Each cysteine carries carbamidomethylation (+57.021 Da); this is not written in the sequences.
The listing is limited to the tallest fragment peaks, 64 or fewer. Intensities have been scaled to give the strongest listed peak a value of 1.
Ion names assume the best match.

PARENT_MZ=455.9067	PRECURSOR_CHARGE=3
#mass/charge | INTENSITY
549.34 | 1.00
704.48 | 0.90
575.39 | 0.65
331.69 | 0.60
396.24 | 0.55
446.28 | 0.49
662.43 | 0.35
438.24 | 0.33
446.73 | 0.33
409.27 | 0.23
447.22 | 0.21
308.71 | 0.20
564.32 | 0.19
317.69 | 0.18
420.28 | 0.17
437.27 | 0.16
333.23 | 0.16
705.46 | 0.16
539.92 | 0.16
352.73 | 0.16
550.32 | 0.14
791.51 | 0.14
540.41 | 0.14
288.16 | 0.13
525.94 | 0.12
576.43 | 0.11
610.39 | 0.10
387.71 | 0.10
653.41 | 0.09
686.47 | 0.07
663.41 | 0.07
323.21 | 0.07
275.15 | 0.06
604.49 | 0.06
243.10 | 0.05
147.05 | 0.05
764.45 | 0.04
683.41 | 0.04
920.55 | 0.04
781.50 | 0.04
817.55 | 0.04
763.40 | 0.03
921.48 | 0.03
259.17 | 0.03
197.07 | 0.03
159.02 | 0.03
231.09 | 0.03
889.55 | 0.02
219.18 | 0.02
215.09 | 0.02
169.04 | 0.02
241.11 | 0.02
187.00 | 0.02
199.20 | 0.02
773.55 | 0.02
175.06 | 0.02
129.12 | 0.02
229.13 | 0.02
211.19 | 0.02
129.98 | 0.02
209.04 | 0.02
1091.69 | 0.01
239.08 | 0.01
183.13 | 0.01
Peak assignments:
333.23	y2 +WK
446.28	y3 +I
575.39	y4 +E
288.16	y4²⁺
704.48	y5 +E
352.73	y5²⁺
817.55	y6 +L
409.27	y6²⁺
420.28	b3 +KYQ
549.34	b4 +E
662.43	b5 +L
331.69	b5²⁺
791.51	b6 +E
396.24	b6²⁺
920.55	b7 +E
686.47	y5-H2O
610.39	b9²⁺ or y9-H2O²⁺
159.02	W immonium
550.32	b4 13C
576.43	y4 13C
663.41	b5 13C
705.46	y5 13C
Likeliest peptide: KYQELEEIWK
Estimated probability: 99%
Other candidates: none close
PTMs: none
Calculated mass: 1364.6976 Da
Bonds covered: 6 of 9
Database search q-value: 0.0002
Organism: Acidithiobacillus caldus
Observed mass: 1364.698 Da
Stretches of unproven order: K1-Q3, W9-K10

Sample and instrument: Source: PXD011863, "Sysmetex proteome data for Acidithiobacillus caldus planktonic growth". Sample origin: Acidithiobacillus caldus. Part of a biomining project studying planktonic and mineral-attached (biofilm) cells of acidophilic bacteria during chalcopyrite bioleaching, alone or in combinations and inoculation orders. This dataset holds proteomes of planktonic Acidithiobacillus caldus cells. Conditions of this sample: material: planktonic cells. Proteins were subjected to digestion with trypsin. Note that the instrument was LTQ Orbitrap Elite. Fragment tolerance: 0.5 m/z.